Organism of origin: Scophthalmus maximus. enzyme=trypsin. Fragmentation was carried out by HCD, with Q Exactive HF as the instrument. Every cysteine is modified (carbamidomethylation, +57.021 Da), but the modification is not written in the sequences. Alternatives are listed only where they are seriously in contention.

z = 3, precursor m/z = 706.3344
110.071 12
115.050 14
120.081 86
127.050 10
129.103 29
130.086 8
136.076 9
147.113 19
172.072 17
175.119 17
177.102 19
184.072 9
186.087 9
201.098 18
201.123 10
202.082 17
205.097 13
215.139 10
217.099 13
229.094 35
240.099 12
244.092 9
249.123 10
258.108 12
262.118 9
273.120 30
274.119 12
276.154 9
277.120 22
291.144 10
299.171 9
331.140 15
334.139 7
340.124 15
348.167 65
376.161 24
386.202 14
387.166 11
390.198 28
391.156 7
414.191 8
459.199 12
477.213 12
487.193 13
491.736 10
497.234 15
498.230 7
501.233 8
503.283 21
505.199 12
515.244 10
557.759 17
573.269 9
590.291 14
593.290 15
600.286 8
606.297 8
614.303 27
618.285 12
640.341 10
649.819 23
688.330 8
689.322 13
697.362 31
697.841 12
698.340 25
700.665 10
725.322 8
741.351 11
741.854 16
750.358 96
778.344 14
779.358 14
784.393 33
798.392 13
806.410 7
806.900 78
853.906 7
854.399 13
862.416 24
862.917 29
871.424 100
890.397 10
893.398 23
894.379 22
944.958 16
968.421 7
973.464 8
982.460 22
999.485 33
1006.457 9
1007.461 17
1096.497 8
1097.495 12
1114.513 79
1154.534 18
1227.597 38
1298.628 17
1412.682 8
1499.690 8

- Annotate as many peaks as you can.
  {"Imm-H": 110.07, "b2+": 115.05, "Imm-F": 120.08, "y1-H2O+": 129.10, "y1-NH3+": 130.09, "y1+": 147.11, "b3+": 172.07, "internal-GF-CO": 177.10, "internal-SN-H2O": 184.07, "internal-NA": 186.09, "a4+": 201.10, "internal-LS": 201.12, "internal-SN": 202.08, "internal-GF": 205.10, "b4+": 229.09, "internal-DQ": 244.09, "internal-FE-CO": 249.12, "internal-GGF": 262.12, "internal-SNA": 273.12, "y2+": 276.15, "internal-FE": 277.12, "internal-NAL": 299.17, "internal-GFE": 334.14, "a5+": 348.17, "b5+": 376.16, "internal-LSNA": 386.20, "y3+": 390.20, "b6-H2O+": 487.19, "y9-NH3++": 491.74, "y4+": 503.28, "b6+": 505.20, "y10++": 557.76, "a7+": 590.29, "y11++": 614.30, "b7+": 618.29, "y5+": 640.34, "y12++": 649.82, "y6+": 697.36, "y13-H2O++": 697.84, "precursor-NH3+++": 700.67, "y14-H2O++": 741.35, "y14-H2O++ 13C": 741.85, "y14++": 750.36, "y7+": 784.39, "y15-NH3++": 798.39, "y15++": 806.90, "y8-NH3+": 854.40, "y16-H2O++": 862.42, "y16-NH3++": 862.92, "y8+": 871.42, "b10+": 890.40, "y17++": 944.96, "y18++": 973.46, "y9-NH3+": 982.46, "y9+": 999.49, "y10-H2O+": 1096.50, "y10-NH3+": 1097.50, "y10+": 1114.51, "y11+": 1227.60, "y12+": 1298.63, "y13+": 1412.68}

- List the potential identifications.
  GGGGFELSNALDQSSGHLNEK - 99%